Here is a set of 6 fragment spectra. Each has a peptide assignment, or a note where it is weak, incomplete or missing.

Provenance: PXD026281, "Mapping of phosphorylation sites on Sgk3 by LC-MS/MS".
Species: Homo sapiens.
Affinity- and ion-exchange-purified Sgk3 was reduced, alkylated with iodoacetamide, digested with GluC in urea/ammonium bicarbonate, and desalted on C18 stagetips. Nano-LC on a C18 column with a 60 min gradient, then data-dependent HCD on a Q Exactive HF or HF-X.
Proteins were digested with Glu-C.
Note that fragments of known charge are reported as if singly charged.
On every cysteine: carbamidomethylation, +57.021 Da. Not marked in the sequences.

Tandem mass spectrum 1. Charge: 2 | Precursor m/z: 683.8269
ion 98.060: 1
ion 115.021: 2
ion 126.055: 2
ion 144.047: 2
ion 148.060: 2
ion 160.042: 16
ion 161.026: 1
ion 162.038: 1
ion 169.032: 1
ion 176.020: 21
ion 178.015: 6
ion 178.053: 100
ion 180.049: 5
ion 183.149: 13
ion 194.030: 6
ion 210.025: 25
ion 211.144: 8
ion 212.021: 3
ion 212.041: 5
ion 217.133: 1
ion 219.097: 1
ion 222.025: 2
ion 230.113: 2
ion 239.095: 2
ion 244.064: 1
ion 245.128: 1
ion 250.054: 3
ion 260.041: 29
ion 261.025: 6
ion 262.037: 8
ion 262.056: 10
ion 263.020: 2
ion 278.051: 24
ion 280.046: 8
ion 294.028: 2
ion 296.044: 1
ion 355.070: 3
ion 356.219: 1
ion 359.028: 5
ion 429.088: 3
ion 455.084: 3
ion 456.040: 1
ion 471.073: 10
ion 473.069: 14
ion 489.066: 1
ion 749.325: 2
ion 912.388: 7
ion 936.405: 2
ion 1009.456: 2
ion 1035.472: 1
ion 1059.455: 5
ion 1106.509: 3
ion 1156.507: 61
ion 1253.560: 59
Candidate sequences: {"LPPFYCRDVAE": 0.99}
Monoisotopic mass: 1365.6387 Da
Ion assignments: y1 at 148.060, a2 at 183.149, b2 at 211.144, y2 at 219.097, y6 at 749.325, y7 at 912.388, y8 at 1059.455, y9 at 1156.507, y10 at 1253.560

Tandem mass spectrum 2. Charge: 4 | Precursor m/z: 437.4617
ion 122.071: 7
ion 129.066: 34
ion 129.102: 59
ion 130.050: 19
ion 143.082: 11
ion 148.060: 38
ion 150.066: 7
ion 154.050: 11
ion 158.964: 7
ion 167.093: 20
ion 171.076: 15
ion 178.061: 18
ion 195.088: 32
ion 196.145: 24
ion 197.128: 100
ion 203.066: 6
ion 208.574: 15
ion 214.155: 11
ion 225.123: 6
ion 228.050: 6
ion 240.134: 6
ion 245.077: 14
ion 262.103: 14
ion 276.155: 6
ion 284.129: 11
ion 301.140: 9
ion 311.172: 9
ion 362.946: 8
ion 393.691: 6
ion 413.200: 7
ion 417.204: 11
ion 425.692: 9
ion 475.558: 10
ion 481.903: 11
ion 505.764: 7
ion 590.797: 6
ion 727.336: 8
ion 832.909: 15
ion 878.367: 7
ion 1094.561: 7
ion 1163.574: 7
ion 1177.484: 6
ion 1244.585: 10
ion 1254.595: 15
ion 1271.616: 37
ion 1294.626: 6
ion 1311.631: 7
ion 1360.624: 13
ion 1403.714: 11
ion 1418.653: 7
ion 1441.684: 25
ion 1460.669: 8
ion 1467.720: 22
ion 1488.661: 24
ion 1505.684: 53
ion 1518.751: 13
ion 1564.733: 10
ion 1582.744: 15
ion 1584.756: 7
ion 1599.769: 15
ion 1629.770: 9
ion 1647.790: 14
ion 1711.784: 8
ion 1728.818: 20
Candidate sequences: {"QISM[Oxidation]CQKKAKEHNE": 0.90}
Monoisotopic mass: 1745.8189 Da
Ion assignments: y1-H2O at 130.050, y1 at 148.060, a2 at 214.155, b2-NH3 at 225.123, y2-NH3 at 245.077, y2 at 262.103, b3-H2O at 311.172, y6 at 727.336, y9-NH3 at 1094.561, y10-NH3 at 1254.595, y10 at 1271.616, y11 at 1418.653, y12-CH4SO at 1441.684, b12-H2O at 1467.720, y12-NH3 at 1488.661, y12 at 1505.684, b13-NH3 at 1582.744, b13 at 1599.769

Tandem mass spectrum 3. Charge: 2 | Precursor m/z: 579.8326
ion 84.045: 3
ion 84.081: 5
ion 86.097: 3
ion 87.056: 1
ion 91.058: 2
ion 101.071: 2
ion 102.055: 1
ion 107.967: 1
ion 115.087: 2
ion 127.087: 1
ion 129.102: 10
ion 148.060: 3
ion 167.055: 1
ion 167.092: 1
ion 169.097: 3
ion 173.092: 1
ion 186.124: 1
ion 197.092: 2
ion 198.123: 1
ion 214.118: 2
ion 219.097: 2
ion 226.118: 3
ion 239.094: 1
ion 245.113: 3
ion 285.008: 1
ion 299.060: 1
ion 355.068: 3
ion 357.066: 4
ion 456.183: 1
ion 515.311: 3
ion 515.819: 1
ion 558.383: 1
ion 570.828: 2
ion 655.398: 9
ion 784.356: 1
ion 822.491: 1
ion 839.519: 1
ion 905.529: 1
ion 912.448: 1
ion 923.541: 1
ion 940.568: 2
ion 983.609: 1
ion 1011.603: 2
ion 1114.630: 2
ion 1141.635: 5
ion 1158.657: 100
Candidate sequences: {"KRVRDALTAE": 0.90}
Monoisotopic mass: 1157.6517 Da
Ion assignments: E-H2O immonium at 84.045, K-NH3 immonium at 84.081, L/I immonium at 86.097, E immonium at 102.055, y1 at 148.060, y2 at 219.097, precursor-H2O++ at 570.828, b5 at 655.398, b7-NH3 at 822.491, b7 at 839.519, b8-NH3 at 923.541, b8 at 940.568, a9 at 983.609, b9 at 1011.603, precursor at 1158.657

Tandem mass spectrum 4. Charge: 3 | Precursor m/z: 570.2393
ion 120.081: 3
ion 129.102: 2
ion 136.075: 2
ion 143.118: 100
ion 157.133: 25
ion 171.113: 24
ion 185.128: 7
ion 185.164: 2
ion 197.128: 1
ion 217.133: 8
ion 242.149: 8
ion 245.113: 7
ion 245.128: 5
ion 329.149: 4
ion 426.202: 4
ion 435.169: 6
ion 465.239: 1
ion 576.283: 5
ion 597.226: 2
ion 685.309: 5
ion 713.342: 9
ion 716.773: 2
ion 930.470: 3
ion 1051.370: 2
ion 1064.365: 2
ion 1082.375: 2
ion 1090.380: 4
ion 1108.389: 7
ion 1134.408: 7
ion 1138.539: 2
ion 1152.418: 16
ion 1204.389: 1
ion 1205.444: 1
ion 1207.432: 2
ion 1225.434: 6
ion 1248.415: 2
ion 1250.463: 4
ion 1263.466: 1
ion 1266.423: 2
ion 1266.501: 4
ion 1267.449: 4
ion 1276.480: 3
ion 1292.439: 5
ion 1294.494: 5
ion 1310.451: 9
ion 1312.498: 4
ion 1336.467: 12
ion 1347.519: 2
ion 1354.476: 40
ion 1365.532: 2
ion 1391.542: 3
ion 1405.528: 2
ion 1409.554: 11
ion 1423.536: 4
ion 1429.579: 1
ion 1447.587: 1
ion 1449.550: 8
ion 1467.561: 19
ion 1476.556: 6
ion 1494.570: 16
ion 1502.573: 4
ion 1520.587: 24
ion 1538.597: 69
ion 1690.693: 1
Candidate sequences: unknown

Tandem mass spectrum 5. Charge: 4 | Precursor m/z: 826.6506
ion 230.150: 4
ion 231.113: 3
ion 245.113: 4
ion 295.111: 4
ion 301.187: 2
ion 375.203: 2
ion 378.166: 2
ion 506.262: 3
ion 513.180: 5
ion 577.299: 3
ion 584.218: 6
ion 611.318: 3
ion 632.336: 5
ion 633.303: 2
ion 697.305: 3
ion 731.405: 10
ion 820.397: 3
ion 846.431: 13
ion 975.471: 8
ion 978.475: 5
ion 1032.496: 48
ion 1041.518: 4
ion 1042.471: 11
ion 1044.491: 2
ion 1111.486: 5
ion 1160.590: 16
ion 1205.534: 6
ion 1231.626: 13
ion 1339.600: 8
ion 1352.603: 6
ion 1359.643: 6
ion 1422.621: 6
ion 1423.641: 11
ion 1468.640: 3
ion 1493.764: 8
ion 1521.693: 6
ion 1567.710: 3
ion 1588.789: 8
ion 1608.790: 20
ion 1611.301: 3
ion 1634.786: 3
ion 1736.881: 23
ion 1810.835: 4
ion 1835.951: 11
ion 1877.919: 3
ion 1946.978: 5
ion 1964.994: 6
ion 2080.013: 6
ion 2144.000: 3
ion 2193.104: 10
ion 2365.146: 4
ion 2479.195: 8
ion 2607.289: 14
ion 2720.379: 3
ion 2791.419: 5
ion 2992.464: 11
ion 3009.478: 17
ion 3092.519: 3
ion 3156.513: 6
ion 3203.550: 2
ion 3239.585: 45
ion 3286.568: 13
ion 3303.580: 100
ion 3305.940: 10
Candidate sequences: {"FM[Oxidation]W[Dioxidation]ALKNGDLDEVKDYVAKGEDVNRTLE": 0.90}
Monoisotopic mass: 3302.5765 Da
Ion assignments: b2-CH4SO at 231.113, b2 at 295.111, internal DYV at 378.166, internal VKDY at 506.262, b3 at 513.180, b4 at 584.218, y5 at 632.336, b5-CH4SO at 633.303, b5 at 697.305, y6 at 731.405, y7 at 846.431, y8 at 975.471, y9 at 1032.496, b9 at 1111.486, y10 at 1160.590, y11 at 1231.626, b11 at 1339.600, b12 at 1468.640, y13 at 1493.764, b13 at 1567.710, y14 at 1608.790, y15 at 1736.881, b15 at 1810.835, y16 at 1835.951, y17-H2O at 1946.978, y17 at 1964.994, y18 at 2080.013, b18 at 2144.000, y19 at 2193.104, y21 at 2365.146, y22 at 2479.195, y23 at 2607.289, y24 at 2720.379, y25 at 2791.419, y26-NH3 at 2992.464, y26 at 3009.478, y27-CH4SO at 3092.519, b27 at 3156.513, precursor at 3303.580

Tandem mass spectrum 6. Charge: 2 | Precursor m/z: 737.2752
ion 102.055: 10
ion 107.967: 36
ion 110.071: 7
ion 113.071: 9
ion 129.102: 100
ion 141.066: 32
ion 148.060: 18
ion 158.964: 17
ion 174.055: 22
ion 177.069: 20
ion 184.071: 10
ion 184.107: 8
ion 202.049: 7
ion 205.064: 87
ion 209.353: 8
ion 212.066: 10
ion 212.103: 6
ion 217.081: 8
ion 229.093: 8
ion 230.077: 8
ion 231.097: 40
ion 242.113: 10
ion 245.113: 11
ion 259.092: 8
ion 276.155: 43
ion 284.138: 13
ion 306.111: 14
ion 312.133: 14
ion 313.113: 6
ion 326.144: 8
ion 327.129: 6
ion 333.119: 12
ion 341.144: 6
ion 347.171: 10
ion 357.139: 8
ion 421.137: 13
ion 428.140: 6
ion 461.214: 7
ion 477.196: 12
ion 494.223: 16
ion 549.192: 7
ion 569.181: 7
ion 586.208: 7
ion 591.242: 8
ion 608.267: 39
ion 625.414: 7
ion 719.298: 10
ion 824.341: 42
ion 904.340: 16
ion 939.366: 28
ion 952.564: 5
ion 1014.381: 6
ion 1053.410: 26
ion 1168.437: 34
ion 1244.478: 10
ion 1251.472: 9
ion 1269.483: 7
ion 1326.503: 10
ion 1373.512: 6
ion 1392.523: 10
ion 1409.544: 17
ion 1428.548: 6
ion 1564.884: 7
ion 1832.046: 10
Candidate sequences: {"M[Oxidation]GTDNDSENW[Dioxidation]KE": 0.90}
Monoisotopic mass: 1472.5362 Da
Ion assignments: E immonium at 102.055, b2-CH4SO at 141.066, y1 at 148.060, a2 at 177.069, b2 at 205.064, internal TD at 217.081, internal DN at 230.077, b3-CH4SO at 242.113, y2 at 276.155, b3 at 306.111, internal NW[Dioxidation] at 333.119, internal W[Dioxidation]K at 347.171, b4-CH4SO at 357.139, b4 at 421.137, internal NW[Dioxidation]K at 461.214, y3-NH3 at 477.196, y3 at 494.223, internal SENW[Dioxidation] at 549.192, b6-CH4SO at 586.208, y4-NH3 at 591.242, y4 at 608.267, y5-H2O at 719.298, y6 at 824.341, y7 at 939.366, y8 at 1053.410, y9 at 1168.437, y10-H2O at 1251.472, y10 at 1269.483